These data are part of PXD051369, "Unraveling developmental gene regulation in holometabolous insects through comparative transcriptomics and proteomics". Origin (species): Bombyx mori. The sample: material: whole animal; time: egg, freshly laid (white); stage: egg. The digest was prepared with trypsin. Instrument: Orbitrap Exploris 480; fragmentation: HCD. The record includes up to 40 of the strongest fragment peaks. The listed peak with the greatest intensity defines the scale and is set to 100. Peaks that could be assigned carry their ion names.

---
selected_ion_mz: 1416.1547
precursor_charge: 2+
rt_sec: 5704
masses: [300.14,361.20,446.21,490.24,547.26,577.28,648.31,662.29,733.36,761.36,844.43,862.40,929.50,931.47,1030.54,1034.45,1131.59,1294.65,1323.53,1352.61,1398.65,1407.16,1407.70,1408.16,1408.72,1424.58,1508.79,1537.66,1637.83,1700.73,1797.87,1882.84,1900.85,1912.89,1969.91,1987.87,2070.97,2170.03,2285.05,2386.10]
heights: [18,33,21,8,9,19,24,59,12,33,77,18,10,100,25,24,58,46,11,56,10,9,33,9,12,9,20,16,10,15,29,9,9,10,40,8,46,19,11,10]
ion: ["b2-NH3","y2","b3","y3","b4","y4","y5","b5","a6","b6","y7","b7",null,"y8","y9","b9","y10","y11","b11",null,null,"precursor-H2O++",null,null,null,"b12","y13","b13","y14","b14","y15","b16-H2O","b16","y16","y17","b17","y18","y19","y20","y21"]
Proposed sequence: [Carbamidomethyl]-KMETDVTGDC[Carbamidomethyl]ETLYTVSPVASEWR, probability 0.35; K[Carbamidomethyl]METDVTGDC[Carbamidomethyl]ETLYTVSPVASEWR, probability 0.30; KM[Carbamidomethyl]ETDVTGDC[Carbamidomethyl]ETLYTVSPVASEWR, probability 0.05
Measured neutral mass: 2830.295 Da